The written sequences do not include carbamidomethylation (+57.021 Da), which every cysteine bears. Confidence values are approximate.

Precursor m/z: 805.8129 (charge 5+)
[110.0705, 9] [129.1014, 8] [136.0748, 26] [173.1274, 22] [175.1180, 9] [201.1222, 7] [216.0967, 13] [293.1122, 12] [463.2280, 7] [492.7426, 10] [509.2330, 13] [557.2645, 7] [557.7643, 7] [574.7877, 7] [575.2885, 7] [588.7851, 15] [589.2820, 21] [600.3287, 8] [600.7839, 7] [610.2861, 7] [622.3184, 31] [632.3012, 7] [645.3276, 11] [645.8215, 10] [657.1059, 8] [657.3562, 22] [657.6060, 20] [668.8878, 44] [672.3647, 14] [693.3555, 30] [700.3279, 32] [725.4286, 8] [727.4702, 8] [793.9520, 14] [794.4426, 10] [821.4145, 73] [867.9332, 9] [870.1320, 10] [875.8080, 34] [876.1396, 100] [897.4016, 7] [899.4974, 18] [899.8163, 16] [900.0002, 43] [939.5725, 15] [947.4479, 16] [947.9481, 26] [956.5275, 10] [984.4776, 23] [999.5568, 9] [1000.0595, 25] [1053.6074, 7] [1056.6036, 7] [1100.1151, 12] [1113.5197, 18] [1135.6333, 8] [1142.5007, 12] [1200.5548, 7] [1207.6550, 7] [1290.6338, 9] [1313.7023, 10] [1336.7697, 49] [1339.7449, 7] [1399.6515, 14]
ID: HEELLAQYESQAPDGSASISLPN(deam)HIPSVNPSNKPIKR
Estimated probability: 0.95
Modified residues: deamidation on N23; Chemical formula: C175H278N50O59; Error: -0.2 ppm; Share of listed intensity explained: 69%; Protein match: SWI/SNF global transcription activator complex subunit SWP82 (SWP82, P43554); Position in protein: 345-381
Ion assignments: H immonium 110.0705, Y immonium 136.0748, internal SI-CO 173.1274, y(1) 175.1180, internal SI 201.1222, internal SQ 216.0967, internal YE 293.1122, internal LPN(deam)H 463.2280, b(8)++ 492.7426, b(4) 509.2330, b(9)++ 557.2645, b(9)++ 13C 557.7643, y(16)+++ 600.3287, b(10)++ 600.7839, b(5) 622.3184, y(12)++ 668.8878, b(6) 693.3555, b(12)++ 700.3279, y(13)++ 725.4286, y(14)++ 793.9520, b(7) 821.4145, y(25)+++ 876.1396, y(26)+++ 899.8163, y(16)++ 900.0002, y(8) 939.5725, b(8) 984.4776, y(18)++ 1000.0595, y(9) 1053.6074, y(19)++ 1056.6036, y(20)++ 1100.1151, b(9) 1113.5197, y(21)++ 1135.6333, b(10) 1200.5548, y(23)++ 1207.6550, y(25)++ 1313.7023, y(12) 1336.7697, b(12) 1399.6515

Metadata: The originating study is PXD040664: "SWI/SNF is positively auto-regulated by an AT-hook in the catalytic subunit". Origin (species): Saccharomyces cerevisiae. Conditions of this sample: material: purified SWI/SNF complex bound to nucleosomes; treatment: BS3 crosslinking; dose: 115 uM BS3; time: 2 h crosslinking. Digestion was done with trypsin. The spectra come from LTQ Orbitrap Elite, and fragmentation was by HCD.